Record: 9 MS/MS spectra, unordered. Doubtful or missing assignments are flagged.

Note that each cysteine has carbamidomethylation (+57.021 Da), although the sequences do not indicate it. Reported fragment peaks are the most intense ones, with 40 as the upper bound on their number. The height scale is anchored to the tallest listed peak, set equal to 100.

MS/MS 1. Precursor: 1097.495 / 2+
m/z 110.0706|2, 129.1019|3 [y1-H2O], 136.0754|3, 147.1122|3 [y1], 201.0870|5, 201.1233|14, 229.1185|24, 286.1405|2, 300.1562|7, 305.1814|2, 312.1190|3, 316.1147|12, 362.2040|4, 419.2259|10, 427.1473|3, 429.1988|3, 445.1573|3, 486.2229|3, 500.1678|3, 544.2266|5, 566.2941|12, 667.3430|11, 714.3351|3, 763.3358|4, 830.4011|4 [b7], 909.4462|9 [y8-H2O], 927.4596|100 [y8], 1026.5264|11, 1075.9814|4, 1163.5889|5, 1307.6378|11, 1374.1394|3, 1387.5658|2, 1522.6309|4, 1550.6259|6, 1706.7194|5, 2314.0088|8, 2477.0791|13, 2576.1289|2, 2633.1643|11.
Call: DEKNNTKCFEPPQDNQTK selected as M+1, low
Observed mass: 2192.975 Da (M+1 peak)

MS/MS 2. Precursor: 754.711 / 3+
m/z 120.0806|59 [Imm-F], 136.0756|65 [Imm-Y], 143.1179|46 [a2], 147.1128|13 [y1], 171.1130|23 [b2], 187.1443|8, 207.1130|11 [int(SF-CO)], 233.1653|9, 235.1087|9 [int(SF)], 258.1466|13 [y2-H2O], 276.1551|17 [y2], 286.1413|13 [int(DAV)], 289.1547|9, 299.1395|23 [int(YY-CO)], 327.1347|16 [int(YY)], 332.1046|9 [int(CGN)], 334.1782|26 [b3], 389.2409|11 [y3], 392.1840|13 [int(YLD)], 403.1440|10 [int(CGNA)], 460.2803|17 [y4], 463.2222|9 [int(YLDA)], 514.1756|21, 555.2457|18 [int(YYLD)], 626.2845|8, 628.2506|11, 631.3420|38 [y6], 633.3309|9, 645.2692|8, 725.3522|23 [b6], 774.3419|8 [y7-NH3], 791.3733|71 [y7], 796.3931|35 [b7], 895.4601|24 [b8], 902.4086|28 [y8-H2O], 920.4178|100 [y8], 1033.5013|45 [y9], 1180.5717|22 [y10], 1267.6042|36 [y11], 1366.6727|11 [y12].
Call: AVYYLDAVVSFIECGNALEK selected as M+1, very high
Source protein: AF4/FMR2 family member 4 (AFF4, Q9UHB7)
Observed mass: 2261.111 Da (M+1 peak)

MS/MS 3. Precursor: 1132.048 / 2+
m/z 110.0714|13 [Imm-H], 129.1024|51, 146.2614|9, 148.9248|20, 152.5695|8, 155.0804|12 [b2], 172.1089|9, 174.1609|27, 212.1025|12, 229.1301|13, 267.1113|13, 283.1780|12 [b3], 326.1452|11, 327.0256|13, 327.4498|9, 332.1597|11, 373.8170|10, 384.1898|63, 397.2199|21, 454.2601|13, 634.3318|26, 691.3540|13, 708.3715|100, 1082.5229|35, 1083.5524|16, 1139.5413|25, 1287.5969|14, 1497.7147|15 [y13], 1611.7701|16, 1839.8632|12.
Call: GPKVEAPSLDVHMDSPDINIE, low
Observed mass: 2262.081 Da

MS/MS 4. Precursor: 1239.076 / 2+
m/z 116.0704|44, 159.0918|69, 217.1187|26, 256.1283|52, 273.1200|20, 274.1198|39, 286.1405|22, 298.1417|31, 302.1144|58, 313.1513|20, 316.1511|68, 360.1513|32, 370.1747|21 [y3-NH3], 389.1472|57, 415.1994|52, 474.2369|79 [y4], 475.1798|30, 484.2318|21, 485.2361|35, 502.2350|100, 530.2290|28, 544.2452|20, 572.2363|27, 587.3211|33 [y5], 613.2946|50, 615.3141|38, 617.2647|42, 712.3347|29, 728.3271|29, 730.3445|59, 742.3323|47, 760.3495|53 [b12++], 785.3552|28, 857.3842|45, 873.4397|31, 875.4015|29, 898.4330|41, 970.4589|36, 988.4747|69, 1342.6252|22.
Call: ENSEYFFRVFAENQAGLSDPR selected as M+1, very low or EN[+0.9840]SEYFFRVFAENQAGLSDPR, very low or ENSEYFFRVFAEN[+0.9840]QAGLSDPR, very low or ENSEYFFRVFAENQ[+0.9840]AGLSDPR, very low
Observed mass: 2476.137 Da (M+1 peak)

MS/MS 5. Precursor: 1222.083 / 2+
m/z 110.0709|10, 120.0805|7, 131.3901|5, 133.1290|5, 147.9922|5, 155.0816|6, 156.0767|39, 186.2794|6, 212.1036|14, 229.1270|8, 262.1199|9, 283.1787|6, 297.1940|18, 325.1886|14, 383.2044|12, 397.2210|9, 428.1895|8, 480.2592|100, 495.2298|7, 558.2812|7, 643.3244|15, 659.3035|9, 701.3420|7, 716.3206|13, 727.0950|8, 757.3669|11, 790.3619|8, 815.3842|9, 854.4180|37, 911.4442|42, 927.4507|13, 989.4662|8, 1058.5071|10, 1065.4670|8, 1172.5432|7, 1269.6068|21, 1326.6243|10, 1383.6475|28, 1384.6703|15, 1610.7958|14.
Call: unassigned
Observed mass: 2442.151 Da

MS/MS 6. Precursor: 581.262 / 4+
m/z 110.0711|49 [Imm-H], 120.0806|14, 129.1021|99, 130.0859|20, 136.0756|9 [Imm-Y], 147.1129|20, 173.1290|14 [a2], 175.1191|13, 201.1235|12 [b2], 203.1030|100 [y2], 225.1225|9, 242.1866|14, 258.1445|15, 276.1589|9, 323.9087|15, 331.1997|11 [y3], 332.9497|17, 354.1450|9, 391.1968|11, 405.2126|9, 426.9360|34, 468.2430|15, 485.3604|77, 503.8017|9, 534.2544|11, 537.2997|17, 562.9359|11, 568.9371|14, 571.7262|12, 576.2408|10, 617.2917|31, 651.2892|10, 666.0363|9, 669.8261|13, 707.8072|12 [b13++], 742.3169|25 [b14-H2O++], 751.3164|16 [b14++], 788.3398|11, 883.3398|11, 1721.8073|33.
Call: LSSEHYSSQSHGNSM[+15.9949]TELKPS, high
Source protein: AF4/FMR2 family member 4 (AFF4, Q9UHB7)
Observed mass: 2321.019 Da

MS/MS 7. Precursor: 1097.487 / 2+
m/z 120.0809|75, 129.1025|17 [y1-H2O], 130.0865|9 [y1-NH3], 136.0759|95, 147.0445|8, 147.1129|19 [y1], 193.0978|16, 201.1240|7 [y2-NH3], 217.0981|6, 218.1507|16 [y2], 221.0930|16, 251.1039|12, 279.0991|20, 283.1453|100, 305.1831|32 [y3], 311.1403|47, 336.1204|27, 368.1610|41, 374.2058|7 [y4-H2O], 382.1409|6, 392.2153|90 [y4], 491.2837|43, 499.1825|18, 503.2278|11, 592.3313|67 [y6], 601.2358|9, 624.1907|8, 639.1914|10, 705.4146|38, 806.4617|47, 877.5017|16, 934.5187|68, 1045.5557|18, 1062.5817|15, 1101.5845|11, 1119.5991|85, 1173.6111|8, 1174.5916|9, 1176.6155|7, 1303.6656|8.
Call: GGGGGGAGGGGSAPQGCKCASLSSAK selected as M+1, low or GGGGGGAGGGGSAPQ[+0.9840]GCKCASLSSAK, very low
Observed mass: 2192.959 Da (M+1 peak)

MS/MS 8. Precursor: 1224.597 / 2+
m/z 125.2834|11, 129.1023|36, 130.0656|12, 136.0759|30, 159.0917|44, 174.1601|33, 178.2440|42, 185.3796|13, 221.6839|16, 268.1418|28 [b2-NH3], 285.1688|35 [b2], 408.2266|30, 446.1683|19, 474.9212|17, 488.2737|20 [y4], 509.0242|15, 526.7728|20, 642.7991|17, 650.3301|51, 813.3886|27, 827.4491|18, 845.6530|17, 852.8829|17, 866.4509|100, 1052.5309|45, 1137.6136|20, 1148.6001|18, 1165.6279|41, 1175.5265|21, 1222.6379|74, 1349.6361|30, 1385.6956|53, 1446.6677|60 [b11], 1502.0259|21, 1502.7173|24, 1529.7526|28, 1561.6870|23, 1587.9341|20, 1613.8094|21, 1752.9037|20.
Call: RQHMERCTSFLVDELGVVDR selected as M+1, low
Observed mass: 2447.179 Da (M+1 peak)

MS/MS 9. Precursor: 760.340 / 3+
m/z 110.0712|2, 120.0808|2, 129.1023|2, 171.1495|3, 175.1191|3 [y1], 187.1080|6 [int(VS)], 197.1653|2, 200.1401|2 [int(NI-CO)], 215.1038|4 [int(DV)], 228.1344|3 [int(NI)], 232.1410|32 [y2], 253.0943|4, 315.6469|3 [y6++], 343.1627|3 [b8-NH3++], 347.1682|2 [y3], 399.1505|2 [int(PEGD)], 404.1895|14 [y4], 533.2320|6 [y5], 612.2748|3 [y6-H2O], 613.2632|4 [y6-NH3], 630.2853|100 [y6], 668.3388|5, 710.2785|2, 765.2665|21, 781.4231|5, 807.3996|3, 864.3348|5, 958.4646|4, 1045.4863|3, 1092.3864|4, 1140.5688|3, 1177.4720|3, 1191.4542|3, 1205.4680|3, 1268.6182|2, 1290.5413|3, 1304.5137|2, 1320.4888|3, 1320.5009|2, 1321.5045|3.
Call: SGEKGVSGSCNIDVVCPEGDGR, high
Source protein: Protease 1 (P15636)
Observed mass: 2277.998 Da

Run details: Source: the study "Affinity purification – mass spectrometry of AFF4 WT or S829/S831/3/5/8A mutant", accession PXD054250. The material is from Homo sapiens. Protein digestion was performed with trypsin. Spectra were acquired on Orbitrap Fusion Lumos. Processing: isotope clusters collapsed and converted to charge 1; other peaks left as measured.